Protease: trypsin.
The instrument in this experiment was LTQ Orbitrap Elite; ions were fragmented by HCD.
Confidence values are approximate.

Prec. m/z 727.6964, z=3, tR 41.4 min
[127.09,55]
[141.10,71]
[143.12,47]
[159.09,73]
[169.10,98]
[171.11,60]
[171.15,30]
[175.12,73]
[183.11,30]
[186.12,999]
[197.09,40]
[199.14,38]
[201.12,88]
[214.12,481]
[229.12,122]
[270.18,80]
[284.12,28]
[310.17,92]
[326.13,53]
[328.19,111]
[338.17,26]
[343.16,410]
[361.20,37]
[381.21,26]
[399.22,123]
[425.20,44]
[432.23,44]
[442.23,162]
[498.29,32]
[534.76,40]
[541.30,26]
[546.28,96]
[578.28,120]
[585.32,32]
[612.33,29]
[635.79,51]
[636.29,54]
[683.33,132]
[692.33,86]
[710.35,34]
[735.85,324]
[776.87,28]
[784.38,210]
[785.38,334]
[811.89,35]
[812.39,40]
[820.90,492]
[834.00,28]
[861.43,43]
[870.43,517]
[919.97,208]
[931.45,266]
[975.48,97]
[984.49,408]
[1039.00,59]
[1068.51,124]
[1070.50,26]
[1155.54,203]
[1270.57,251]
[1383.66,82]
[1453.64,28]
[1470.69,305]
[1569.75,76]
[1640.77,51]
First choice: NVEVVAVSIDSHFTHNAWR, 99%
Monoisotopic mass: 2180.0763 Da
Precursor mass error: -4.1 ppm
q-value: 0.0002
Precursor neutral mass: 2180.067 Da
Order not shown by the fragments: N1-V2
Matched peaks: 186.12 a2, 870.43 y15^2+, 820.90 y14^2+, 214.12 b2, 343.16 b3, 984.49 y17^2+, 785.38 y13^2+, 735.85 y12^2+, 1470.69 y12, 931.45 y7, 1270.57 y10, 784.38 y6, 919.97 y16^2+, 1155.54 y9, 442.23 b4, 683.33 y5, 1068.51 y8, 399.22 int(EVVA), 229.12 int(VE), 578.28 y9^2+, 328.19 int(VEV), 975.48 y17-H2O^2+, 546.28 y4, 310.17 int(VEV-H2O), 201.12 int(SI), 692.33 y11^2+, 1383.66 y11, 270.18 int(VVA), 1569.75 y13, 159.09 immonium W, 175.12 y1, 171.11 int(VA), 636.29 y10^2+ 13C, 326.13 b3-NH3, 635.79 y10^2+, 1640.77 y14, 143.12 int(VA-CO), 425.20 b4-NH3, 432.23 y3, 861.43 y15-H2O^2+, 534.76 y8^2+, 197.09 b2-NH3, 812.39 y14-NH3^2+, 199.14 int(VV), 361.20 y2, 811.89 y14-H2O^2+, 171.15 int(VV-CO), 183.11 int(SI-H2O), 612.33 b6, 1453.64 y12-NH3, 776.87 y13-NH3^2+, 541.30 b5